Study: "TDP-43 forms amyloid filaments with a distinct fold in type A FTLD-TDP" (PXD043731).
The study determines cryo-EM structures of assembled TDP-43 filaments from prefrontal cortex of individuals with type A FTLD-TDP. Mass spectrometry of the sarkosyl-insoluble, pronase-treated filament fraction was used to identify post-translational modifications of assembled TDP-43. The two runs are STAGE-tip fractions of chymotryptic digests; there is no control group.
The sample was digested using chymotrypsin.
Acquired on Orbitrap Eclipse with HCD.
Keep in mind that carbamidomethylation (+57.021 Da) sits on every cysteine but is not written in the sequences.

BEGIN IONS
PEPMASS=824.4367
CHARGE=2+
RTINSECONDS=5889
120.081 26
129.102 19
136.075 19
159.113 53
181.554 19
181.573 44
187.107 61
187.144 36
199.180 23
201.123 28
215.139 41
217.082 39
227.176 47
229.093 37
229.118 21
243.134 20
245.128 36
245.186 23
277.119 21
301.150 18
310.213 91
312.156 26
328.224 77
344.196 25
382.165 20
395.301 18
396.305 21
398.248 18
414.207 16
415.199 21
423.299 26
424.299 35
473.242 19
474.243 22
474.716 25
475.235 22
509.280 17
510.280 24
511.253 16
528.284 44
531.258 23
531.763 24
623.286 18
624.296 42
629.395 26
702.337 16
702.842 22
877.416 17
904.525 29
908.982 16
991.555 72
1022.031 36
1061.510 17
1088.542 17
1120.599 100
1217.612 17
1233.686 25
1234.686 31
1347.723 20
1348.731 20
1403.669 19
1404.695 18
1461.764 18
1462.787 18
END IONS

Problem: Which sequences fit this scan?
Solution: {"SVNNLESFQRVELL": "99%"}

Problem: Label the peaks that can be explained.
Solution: 120.081 immonium F | 159.113 a2 | 187.107 b2 | 227.176 y2-H2O | 245.186 y2 | 301.150 b3 | 415.199 b4 | 511.253 b5-NH3 | 528.284 b5 | 629.395 y5 | 702.337 b12(2+) | 702.842 b12(2+)+i | 904.525 y7 | 991.555 y8 | 1120.599 y9 | 1233.686 y10 | 1234.686 y10+i | 1347.723 y11 | 1348.731 y11+i | 1403.669 b12 | 1461.764 y12

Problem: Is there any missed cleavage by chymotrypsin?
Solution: 3 (after L5, F8 and L13).

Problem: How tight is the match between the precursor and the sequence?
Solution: Using the theoretical m/z of 824.4387, one obtains an error of -2.4 ppm.

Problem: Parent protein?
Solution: NF-kappa-B inhibitor-interacting Ras-like protein 1 (NKIRAS1, Q9NYS0), residues 87 to 100.